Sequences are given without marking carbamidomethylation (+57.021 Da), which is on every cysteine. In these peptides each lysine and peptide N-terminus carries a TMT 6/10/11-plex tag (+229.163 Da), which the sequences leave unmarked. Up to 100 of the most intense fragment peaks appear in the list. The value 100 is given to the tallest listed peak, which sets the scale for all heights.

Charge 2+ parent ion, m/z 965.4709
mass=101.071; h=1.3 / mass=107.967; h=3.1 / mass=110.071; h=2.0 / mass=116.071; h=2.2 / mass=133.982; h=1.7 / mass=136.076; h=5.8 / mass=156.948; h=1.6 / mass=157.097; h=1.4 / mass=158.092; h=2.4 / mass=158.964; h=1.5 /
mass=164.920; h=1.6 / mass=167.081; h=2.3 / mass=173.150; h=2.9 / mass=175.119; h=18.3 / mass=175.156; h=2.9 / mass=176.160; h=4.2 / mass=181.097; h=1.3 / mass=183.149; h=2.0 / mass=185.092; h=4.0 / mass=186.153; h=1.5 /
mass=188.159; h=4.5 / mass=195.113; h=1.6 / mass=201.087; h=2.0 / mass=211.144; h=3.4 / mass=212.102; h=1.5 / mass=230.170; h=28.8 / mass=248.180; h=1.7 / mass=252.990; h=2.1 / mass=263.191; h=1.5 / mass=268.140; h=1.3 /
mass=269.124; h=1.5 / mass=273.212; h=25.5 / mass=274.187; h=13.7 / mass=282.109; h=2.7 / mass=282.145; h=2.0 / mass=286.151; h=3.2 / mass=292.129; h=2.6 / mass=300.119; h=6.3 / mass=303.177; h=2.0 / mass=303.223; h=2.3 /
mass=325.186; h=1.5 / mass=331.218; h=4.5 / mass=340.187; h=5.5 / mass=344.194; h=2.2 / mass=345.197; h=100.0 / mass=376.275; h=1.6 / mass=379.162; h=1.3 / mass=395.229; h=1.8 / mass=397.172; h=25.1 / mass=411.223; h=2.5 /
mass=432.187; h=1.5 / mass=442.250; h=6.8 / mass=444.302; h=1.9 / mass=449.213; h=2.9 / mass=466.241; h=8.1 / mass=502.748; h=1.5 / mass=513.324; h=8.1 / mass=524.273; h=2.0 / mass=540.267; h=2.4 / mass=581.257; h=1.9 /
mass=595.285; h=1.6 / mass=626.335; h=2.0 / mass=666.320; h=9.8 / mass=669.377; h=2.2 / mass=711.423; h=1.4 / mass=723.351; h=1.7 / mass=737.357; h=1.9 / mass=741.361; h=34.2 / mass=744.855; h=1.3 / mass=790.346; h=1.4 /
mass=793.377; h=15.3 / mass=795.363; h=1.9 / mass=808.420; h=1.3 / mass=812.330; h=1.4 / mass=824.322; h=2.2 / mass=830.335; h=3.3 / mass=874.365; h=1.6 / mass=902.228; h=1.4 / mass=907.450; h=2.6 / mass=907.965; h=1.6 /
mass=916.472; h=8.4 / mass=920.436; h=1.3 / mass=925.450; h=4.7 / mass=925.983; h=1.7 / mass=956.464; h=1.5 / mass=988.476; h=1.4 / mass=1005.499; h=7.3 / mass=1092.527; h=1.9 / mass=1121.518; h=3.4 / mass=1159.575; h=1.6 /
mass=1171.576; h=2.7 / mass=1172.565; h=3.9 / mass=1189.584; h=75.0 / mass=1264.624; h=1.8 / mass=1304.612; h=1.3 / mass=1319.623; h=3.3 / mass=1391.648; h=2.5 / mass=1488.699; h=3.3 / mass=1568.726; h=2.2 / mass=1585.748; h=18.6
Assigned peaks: 101.071 [Imm-Q], 136.076 [Imm-Y], 157.097 [internal PS-CO], 158.092 [y1-NH3], 167.081 [internal PS-H2O], 175.119 [y1], 183.149 [internal PL-CO], 185.092 [internal PS], 195.113 [internal PP], 201.087 [internal EA], 211.144 [internal PL], 230.170 [tag ion], 282.109 [internal PSD-H2O], 282.145 [internal PPS], 286.151 [y2-NH3], 292.129 [internal YQ], 300.119 [internal PSD], 303.177 [y2], 340.187 [internal PLE], 345.197 [b1], 395.229 [internal PSPL], 397.172 [internal PPSD], 411.223 [internal PLEA], 442.250 [b2], 449.213 [y3-NH3], 466.241 [y3], 524.273 [internal PSPLE], 540.267 [internal PLEAE], 581.257 [internal PPSDPS], 595.285 [y4], 626.335 [b4], 666.320 [y5], 723.351 [b5-H2O], 741.361 [b5], 744.855 [y13++], 793.377 [y14++], 795.363 [y6], 925.450 [b7], 956.464 [precursor-H2O++], 988.476 [y8-NH3], 1005.499 [y8], 1092.527 [y9], 1171.576 [y10-H2O], 1172.565 [y10-NH3], 1189.584 [y10], 1264.624 [b10], 1304.612 [y11], 1391.648 [y12], 1488.699 [y13], 1568.726 [y14-NH3], 1585.748 [y14]
Call: DPPSDPSPLEAEYQR
Confidence: 0.99
Calculated monoisotopic mass: 1928.9319 Da
Mass error: -2.4 ppm
Intensity explained: 75%
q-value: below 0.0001
Taxon: Mus musculus
Observed mass: 1928.927 Da
Order not shown by the fragments: P8-L9

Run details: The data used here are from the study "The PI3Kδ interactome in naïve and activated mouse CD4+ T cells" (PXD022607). Biological source: Mus musculus. Recorded for this sample: material: CD4+ T cell blasts; extract: streptavidin affinity purification; mixed: p110δ-AviTag vs control pull-down, unstimulated vs TCR-stimulated. The proteins underwent trypsin digestion. Mass spectrometer Q Exactive Plus, fragmentation HCD.